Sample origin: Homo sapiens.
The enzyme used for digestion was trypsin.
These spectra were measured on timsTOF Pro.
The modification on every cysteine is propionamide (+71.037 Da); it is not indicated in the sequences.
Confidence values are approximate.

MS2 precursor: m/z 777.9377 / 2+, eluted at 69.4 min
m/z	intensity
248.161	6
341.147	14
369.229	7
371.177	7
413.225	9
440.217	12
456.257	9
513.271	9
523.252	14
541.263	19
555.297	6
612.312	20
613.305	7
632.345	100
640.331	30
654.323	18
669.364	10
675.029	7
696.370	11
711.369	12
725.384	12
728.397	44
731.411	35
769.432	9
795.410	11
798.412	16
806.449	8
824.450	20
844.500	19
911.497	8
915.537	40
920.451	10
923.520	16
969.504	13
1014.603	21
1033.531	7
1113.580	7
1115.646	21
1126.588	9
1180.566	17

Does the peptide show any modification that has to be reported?
None to report.

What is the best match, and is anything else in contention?
1. VPDGATVALVPCLTK, almost certain, 99%

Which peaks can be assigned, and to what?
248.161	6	y2
341.147	14	int(PDGA)
369.229	7	?
371.177	7	int(VPC)
413.225	9	?
440.217	12	b5
456.257	9	?
513.271	9	a6
523.252	14	b6-H2O
541.263	19	b6
555.297	6	?
612.312	20	?
613.305	7	?
632.345	100	y5
640.331	30	b7
654.323	18	?
669.364	10	?
675.029	7	?
696.370	11	?
711.369	12	b8
725.384	12	?
728.397	44	y14 2+
731.411	35	y6
769.432	9	?
795.410	11	?
798.412	16	?
806.449	8	b9-H2O
824.450	20	b9
844.500	19	y7
911.497	8	?
915.537	40	y8
920.451	10	?
923.520	16	b10
969.504	13	?
1014.603	21	y9
1033.531	7	?
1113.580	7	?
1115.646	21	y10
1126.588	9	?
1180.566	17	?

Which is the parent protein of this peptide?
Plexin-B1 (PLXNB1, O43157), residues 1841 to 1855.

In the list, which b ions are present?
b5, b6, b7, b8, b9 and b10.

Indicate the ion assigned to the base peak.
The peak at m/z 632.345 comes from y5, that is, the last 5 residues (PCLTK), charge 1+.

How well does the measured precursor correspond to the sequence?
Calculation gives m/z 777.9316, hence an error of +7.8 ppm.